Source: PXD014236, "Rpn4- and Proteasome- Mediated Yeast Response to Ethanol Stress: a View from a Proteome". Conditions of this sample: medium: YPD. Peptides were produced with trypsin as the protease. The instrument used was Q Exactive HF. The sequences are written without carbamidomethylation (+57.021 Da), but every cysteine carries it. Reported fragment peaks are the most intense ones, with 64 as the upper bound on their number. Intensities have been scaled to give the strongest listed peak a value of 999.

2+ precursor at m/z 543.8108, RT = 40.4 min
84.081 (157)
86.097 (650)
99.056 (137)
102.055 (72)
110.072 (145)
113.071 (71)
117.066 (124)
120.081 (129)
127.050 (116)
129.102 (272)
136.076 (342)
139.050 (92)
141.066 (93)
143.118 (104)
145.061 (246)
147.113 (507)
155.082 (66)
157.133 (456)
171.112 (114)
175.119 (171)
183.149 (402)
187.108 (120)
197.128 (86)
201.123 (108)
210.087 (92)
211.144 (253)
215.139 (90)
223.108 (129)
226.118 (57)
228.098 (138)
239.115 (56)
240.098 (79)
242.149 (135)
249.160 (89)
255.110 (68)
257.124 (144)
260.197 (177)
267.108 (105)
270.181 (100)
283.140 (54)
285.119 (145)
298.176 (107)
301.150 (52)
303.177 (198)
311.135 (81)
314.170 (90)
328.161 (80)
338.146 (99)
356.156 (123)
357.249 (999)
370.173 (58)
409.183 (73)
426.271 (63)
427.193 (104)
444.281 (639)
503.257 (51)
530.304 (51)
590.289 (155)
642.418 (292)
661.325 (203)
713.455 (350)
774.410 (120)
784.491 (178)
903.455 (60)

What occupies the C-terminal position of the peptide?
The residue is lysine (K).

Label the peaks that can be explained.
357.249 y3; 86.097 immonium L/I; 444.281 y4; 147.113 y1; 183.149 int. PI-CO; 713.455 y7; 642.418 y6; 129.102 y1-H2O; 211.144 int. PI; 145.061 b2; 784.491 y8; 260.197 y2; 84.081 immonium K-NH3; 285.119 b4-H2O; 242.149 int. AAV; 117.066 a2; 356.156 b5-H2O; 187.108 int. VS; 127.050 b2-H2O; 171.112 int. AV; 298.176 int. SPI; 143.118 int. AV-CO; 427.193 b6-H2O; 270.181 int. AVV; 426.271 y4-H2O; 301.150 int. GTAA

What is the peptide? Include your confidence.
GSGTAAVVSPIK (99%)